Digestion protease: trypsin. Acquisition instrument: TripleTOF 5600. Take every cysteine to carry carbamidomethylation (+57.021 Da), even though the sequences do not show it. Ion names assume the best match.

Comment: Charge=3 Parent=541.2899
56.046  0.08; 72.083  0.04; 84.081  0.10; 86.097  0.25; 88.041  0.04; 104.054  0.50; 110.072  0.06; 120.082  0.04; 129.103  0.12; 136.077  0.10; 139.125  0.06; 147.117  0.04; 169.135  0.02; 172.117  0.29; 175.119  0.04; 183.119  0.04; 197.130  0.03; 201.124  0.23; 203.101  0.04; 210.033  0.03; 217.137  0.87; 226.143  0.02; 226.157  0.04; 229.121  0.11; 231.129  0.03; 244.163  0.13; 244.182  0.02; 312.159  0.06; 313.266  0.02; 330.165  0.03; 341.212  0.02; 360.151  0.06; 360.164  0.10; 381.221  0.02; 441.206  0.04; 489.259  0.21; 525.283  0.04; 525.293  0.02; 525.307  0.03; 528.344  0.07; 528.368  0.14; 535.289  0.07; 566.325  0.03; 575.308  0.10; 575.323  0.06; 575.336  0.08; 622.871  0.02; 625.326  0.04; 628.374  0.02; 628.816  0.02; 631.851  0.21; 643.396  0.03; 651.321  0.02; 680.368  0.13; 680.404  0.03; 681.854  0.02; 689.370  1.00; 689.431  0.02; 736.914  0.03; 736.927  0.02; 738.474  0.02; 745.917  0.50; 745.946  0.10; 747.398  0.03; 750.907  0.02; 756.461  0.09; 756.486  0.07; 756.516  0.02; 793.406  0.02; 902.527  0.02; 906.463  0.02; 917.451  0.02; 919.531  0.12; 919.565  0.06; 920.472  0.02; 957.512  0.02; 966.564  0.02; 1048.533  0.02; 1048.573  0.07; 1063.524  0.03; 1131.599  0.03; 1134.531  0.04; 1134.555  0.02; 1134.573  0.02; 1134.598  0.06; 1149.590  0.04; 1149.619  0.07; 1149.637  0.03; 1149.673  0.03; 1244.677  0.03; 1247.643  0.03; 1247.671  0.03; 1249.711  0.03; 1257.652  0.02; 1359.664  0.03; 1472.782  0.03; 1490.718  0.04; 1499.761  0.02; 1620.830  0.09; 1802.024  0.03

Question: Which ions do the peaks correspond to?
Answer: 689.370 [y11(2+)], 217.137 [a2], 104.054 [immonium M], 745.917 [y12(2+)], 86.097 [immonium L/I], 631.851 [y10(2+)], 528.368 [y4], 680.368 [y11-18(2+)], 244.163 [y2], 919.531 [y7], 129.103 [y1-18], 360.164 [b3], 84.081 [immonium K-17], 136.077 [immonium Y], 756.461 [y6], 1048.573 [y8], 535.289 [precursor-18(3+)], 1149.619 [y9], 575.323 [y9(2+)], 1244.677 [y10-18], 1472.782 [y12-18], 643.396 [y5], 1131.599 [y9-18], 330.165 [int DLT], 736.914 [y12-18(2+)], 738.474 [y6-18], 902.527 [y7-17]

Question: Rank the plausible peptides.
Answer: MLDLTEYLDRKPK
Confidence: secure

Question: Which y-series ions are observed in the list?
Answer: y2, y4, y5, y6, y7, y8, y9, y10, y11 and y12.

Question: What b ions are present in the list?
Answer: b3.